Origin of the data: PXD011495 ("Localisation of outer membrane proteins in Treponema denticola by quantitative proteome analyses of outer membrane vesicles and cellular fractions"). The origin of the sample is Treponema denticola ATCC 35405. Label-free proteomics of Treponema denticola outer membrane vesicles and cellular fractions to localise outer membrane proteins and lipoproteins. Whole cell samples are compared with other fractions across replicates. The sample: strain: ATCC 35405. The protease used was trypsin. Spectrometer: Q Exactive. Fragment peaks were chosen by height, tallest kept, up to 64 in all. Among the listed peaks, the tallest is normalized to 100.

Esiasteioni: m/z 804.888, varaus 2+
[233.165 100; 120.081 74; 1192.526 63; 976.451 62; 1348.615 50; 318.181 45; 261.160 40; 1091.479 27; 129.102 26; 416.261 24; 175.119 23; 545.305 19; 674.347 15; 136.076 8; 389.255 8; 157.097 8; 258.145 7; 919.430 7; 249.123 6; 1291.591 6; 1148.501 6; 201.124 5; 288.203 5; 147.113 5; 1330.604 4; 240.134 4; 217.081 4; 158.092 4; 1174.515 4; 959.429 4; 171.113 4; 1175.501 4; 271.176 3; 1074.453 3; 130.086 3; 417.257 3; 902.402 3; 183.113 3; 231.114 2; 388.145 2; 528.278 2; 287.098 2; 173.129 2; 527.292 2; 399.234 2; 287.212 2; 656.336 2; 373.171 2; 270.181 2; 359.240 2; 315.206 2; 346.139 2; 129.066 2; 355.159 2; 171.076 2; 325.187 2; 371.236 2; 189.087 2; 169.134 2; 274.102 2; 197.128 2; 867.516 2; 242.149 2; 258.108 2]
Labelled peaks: {"233.165": "a2", "120.081": "F immonium", "1192.526": "y11", "976.451": "y9", "1348.615": "y13", "318.181": "b3", "261.160": "b2", "1091.479": "y10", "129.102": "internal GV-CO", "416.261": "y4", "175.119": "y1", "545.305": "y5", "674.347": "y6", "157.097": "internal GV", "258.145": "internal GVT", "919.430": "y8", "1291.591": "y12", "201.124": "internal VT", "288.203": "y2", "1330.604": "y13-H2O", "240.134": "internal GVT-H2O", "217.081": "internal TD", "158.092": "y1-NH3", "1174.515": "y11-H2O", "959.429": "y9-NH3", "171.113": "internal IG", "1175.501": "b11-H2O", "271.176": "y2-NH3", "1074.453": "y10-NH3", "902.402": "y8-NH3", "183.113": "internal VT-H2O", "388.145": "internal TDGN", "528.278": "y5-NH3", "287.098": "internal DGN", "173.129": "internal VT-CO", "527.292": "y5-H2O", "399.234": "b4-H2O", "656.336": "y6-H2O", "373.171": "internal GVTD", "270.181": "internal IGV", "359.240": "y3", "129.066": "internal GA", "189.087": "internal TD-CO", "274.102": "internal TDG", "242.149": "internal GAL", "258.108": "internal EGA"}
Sequences that fit:
1) FIGVTDGNMEEGALR - near certain
Share of listed intensity explained: 92%
Organism: Treponema denticola
Precursor neutral mass: 1607.761 Da
Residues the ladder does not order: F1-I2, N8-M9